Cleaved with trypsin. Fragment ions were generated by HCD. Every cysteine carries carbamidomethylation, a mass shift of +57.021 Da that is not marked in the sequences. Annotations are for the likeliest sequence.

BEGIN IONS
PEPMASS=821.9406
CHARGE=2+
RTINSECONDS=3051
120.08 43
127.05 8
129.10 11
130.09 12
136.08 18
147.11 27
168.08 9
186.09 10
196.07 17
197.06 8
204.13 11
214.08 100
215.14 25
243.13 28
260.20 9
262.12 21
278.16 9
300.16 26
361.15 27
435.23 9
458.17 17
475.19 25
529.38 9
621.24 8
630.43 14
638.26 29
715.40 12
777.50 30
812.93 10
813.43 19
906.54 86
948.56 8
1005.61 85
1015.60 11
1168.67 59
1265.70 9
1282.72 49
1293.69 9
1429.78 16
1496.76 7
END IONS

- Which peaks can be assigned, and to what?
  147.11 y1+ +K | 260.20 y2+ +L | 529.38 y4+ +RI | 630.43 y5+ +T | 777.50 y6+ +F | 906.54 y7+ +E | 1005.61 y8+ +V | 1168.67 y9+ +Y | 1282.72 y10+ +N | 1429.78 y11+ +F | 715.40 y11++ | 214.08 b2+ +(+42.01)-GN | 361.15 b3+ +F | 475.19 b4+ +N | 638.26 b5+ +Y | 1496.76 b12+ | 129.10 y1-H2O+ | 130.09 y1-NH3+ | 1265.70 y10-NH3+ | 196.07 b2-H2O+ | 197.06 b2-NH3+ | 458.17 b4-NH3+ | 186.09 a2+ | 812.93 precursor-H2O++ | 262.12 int. NF | 120.08 imm F | 136.08 imm Y

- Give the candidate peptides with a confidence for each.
  (+42.01)-GNFNYVEFTRILK, probability 90%

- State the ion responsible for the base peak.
  m/z: 214.08 | Ion: b2+ | Description: the first 2 residues (GN), charge 1+

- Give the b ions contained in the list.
  b2, b3, b4, b5 and b12.